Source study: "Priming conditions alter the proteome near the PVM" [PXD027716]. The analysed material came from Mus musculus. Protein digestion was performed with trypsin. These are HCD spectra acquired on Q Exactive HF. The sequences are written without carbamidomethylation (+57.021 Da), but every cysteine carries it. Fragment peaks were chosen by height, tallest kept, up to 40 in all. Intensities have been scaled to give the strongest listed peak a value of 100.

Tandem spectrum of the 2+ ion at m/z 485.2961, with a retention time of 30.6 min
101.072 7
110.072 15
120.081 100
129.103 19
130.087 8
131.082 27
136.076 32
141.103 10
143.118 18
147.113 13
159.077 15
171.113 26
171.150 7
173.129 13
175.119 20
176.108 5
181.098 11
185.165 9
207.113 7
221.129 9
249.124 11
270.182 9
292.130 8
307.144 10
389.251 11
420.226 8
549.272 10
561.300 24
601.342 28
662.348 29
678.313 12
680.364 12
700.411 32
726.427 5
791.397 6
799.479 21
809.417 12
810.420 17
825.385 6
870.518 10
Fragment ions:
175.119: y1 +R
601.342: y5
700.411: y6 +V
799.479: y7 +V
870.518: y8 +A
171.113: b2 +VA
270.182: b3 +V
143.118: a2
101.072: Imm-Q
Top candidate: VAVVNQIAR
Probability: 0.99
Alternatives: none
Molecular formula: C42H76N14O12 | Theoretical neutral mass: 968.5767 Da | Cleavages seen: 5 of 8 | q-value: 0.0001 | Protein: Spectrin beta chain, non-erythrocytic 1 (Sptbn1, Q62261) | Precursor neutral mass: 968.578 Da | Stretches of unproven order: N5-A8
Apparently also in the isolation window: GSFEELCK (2+), giving y1 147.113, b3 292.130, y2 307.144, y3 420.226, y4 549.272, y5 678.313, y6 825.385